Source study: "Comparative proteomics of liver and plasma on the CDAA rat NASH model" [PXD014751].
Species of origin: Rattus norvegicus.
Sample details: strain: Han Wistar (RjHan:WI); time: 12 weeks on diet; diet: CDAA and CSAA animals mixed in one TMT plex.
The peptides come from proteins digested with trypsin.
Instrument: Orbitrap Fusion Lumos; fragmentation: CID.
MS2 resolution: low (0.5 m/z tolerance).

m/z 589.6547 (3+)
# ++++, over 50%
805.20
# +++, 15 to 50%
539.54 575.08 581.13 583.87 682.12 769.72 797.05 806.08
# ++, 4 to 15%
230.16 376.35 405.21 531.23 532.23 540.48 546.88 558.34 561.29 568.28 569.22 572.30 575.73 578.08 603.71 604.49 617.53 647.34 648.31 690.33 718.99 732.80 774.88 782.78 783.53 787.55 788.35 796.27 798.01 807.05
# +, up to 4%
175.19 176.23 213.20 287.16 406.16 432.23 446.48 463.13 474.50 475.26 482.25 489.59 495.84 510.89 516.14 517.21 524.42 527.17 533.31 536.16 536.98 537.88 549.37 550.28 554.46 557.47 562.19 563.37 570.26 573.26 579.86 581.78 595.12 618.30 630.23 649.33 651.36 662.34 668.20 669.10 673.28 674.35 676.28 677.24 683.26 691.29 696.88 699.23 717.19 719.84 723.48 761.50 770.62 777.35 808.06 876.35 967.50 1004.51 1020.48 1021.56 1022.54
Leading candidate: [TMT6plex]-TTEESVK[TMT6plex]ETER [very high]
Molecular formula: C68[13C]8H129N17[15N]2O28
Theoretical neutral mass: 1765.9464 Da
Share of listed intensity explained: 29%
Backbone bonds with an ion: 8 of 10
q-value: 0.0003
Species: Rattus norvegicus
Observed mass: 1765.942 Da
Residues whose order the peaks leave open: V6-K7, T9-E10
Fragment annotation: y1 at 175.19 | y3 at 405.21 | y3 iso1 at 406.16 | b2 at 432.23 | y7^2 at 539.54 | b3 at 561.29 | b3 iso1 at 562.19 | precursor-H2O^3 at 583.87 | b7^2 at 617.53 | b8^2 at 682.12 | b4 at 690.33 | b4 iso1 at 691.29 | y10^2 at 718.99 | b5 at 777.35 | b10^2 at 797.05